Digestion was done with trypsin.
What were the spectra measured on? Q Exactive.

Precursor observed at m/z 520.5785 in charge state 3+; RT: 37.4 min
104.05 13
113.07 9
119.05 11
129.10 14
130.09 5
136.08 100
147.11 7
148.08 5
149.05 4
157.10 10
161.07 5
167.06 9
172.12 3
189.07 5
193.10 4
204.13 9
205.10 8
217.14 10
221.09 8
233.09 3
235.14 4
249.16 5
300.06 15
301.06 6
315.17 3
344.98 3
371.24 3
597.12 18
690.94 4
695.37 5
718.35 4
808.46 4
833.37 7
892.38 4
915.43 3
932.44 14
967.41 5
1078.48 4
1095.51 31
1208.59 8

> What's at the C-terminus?
Lysine (K).

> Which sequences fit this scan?
YGMIYVDRDNEGK
Probability correct: 0.99

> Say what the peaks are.
104.05 is M immonium, 129.10 is y1-H2O, 130.09 is y1-NH3, 136.08 is Y immonium, 147.11 is y1, 161.07 is int(GM-CO), 189.07 is int(GM), 193.10 is a2, 204.13 is y2, 221.09 is b2, 315.17 is y3-H2O, 718.35 is y6, 833.37 is y7, 932.44 is y8, 1078.48 is y9-NH3, 1095.51 is y9, 1208.59 is y10

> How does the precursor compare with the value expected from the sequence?
The calculated m/z equals 520.5768; accordingly, the error equals +3.3 ppm.